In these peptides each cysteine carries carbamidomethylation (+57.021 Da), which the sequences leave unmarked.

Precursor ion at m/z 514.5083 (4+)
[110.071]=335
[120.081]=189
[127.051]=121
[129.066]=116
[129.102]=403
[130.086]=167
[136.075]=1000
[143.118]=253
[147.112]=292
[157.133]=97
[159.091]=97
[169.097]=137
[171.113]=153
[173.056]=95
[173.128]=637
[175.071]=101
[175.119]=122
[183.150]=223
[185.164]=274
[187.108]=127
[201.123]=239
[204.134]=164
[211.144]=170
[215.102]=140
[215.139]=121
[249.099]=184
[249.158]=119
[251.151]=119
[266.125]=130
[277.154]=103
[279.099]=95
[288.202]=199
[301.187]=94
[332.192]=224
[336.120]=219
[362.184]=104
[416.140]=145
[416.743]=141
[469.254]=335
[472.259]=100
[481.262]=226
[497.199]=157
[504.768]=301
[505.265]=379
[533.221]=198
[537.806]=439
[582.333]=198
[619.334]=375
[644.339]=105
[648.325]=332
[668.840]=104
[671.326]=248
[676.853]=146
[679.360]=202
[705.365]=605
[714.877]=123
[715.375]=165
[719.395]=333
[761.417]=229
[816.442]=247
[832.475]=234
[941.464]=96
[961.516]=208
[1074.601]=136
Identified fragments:
imm(H)	110.071
y1-H2O	129.102
y1-NH3	130.086
imm(Y)	136.075
internal GL-CO	143.118
y1	147.112
internal GL	171.113
internal GD	173.056
internal SS	175.071
a2	187.108
y2	204.134
b2	215.102
internal YL-CO	249.158
internal LH	251.151
internal HQ	266.125
internal YL	277.154
internal DY	279.099
y3	332.192
internal GDY	336.120
y7(2+)	416.743
y4	469.254
y8-H2O(2+)	472.259
y8(2+)	481.262
b6	533.221
y9(2+)	537.806
y5	582.333
y10(2+)	619.334
y11(2+)	676.853
y12(2+)	705.365
y6	719.395
y7	832.475
y8	961.516
y9	1074.601
What it could be:
  VDSSSGLGDYLELHIHQGK (99%)
PTMs: none; Calculated mass: 2054.0069 Da; Error: -1.4 ppm; Matched intensity: 57%; Stretches of unproven order: V1-D2, S3-G6

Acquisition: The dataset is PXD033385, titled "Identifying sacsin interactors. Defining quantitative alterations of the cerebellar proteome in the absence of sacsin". Species listed for the study: Homo sapiens and Mus musculus. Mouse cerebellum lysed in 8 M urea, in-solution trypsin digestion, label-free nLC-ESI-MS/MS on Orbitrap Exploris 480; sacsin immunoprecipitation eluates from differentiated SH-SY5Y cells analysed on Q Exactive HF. Recorded for this sample: strain: C57BL/6; material: cerebellum; genotype: wild type; extract: whole tissue lysate (8 M urea); method: Orbitrap Exploris 480. Proteins were subjected to digestion with trypsin. Peptides were fragmented with HCD.